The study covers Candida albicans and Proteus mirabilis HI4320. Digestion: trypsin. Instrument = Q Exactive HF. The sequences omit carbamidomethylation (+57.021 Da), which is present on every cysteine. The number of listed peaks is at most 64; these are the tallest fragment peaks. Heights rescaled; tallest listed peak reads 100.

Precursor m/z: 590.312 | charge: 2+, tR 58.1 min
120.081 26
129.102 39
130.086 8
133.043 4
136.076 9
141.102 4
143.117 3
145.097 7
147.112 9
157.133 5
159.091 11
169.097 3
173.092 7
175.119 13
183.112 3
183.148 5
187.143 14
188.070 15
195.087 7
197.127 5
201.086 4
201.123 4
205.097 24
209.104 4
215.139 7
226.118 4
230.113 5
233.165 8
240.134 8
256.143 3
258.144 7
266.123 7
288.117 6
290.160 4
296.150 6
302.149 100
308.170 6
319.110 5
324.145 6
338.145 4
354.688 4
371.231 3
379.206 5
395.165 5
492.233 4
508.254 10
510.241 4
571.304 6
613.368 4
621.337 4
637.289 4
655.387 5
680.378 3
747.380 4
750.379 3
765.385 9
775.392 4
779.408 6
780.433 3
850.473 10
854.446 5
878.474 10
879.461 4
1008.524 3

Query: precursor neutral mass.
By the relation M = (m/z − 1.00728) × 2, M is 1178.609 Da.

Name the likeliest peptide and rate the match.
KEIEAHGLPW (99%)

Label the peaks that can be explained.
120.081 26 ?
129.102 39 ?
130.086 8 ?
133.043 4 ?
136.076 9 ?
141.102 4 ?
143.117 3 ?
145.097 7 ?
147.112 9 ?
157.133 5 ?
159.091 11 W immonium
169.097 3 ?
173.092 7 ?
175.119 13 ?
183.112 3 ?
183.148 5 ?
187.143 14 ?
188.070 15 ?
195.087 7 ?
197.127 5 ?
201.086 4 ?
201.123 4 ?
205.097 24 y1
209.104 4 ?
215.139 7 ?
226.118 4 ?
230.113 5 ?
233.165 8 ?
240.134 8 b2-H2O
256.143 3 ?
258.144 7 b2
266.123 7 AHG internal
288.117 6 ?
290.160 4 ?
296.150 6 ?
302.149 100 y2
308.170 6 HGL internal
319.110 5 ?
324.145 6 ?
338.145 4 EAH internal
354.688 4 b6^2
371.231 3 b3
379.206 5 AHGL internal
395.165 5 EAHG internal
492.233 4 ?
508.254 10 ?
510.241 4 ?
571.304 6 b5
613.368 4 ?
621.337 4 ?
637.289 4 ?
655.387 5 ?
680.378 3 ?
747.380 4 b7-H2O
750.379 3 ?
765.385 9 b7
775.392 4 ?
779.408 6 ?
780.433 3 ?
850.473 10 a8
854.446 5 ?
878.474 10 b8
879.461 4 ?
1008.524 3 ?

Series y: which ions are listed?
y1 and y2.